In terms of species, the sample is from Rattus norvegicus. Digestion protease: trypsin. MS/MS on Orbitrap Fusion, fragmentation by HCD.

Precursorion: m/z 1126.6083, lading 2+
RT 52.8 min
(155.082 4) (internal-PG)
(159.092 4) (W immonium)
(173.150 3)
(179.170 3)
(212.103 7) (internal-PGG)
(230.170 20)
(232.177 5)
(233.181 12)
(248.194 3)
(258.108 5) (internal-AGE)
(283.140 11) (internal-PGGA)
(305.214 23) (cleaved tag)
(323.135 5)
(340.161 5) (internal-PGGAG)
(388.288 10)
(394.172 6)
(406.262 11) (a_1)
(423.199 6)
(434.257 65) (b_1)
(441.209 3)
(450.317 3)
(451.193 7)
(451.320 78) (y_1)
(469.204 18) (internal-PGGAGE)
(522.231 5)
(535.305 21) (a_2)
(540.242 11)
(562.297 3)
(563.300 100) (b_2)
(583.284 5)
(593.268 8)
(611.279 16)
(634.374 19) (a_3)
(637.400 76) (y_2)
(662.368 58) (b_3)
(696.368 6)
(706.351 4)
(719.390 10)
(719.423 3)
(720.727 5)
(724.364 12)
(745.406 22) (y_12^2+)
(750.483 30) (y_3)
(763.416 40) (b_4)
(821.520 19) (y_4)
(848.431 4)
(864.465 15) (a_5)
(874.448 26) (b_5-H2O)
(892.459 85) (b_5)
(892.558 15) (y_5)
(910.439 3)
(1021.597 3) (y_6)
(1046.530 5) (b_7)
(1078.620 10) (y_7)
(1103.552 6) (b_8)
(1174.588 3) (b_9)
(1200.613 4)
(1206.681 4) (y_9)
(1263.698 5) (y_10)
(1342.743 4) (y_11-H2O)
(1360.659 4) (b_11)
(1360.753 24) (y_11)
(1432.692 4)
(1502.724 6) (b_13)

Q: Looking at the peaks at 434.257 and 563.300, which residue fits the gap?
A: The gap equals 129.043 and corresponds to glutamate (E), which has a residue mass of 129.043.

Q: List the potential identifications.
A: [+304.2071]-EEVTEPGGAGEAALWK[+304.2071]
Match confidence: 0.99

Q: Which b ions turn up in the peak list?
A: b1, b2, b3, b4, b5, b7, b8, b9, b11 and b13.

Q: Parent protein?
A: Tudor and KH domain-containing protein (Tdrkh, A6K2Q7), residues 223 to 238; number of other genes with the same peptide: 1.

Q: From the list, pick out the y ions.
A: y1, y2, y3, y4, y5, y6, y7, y9, y10, y11 and y12.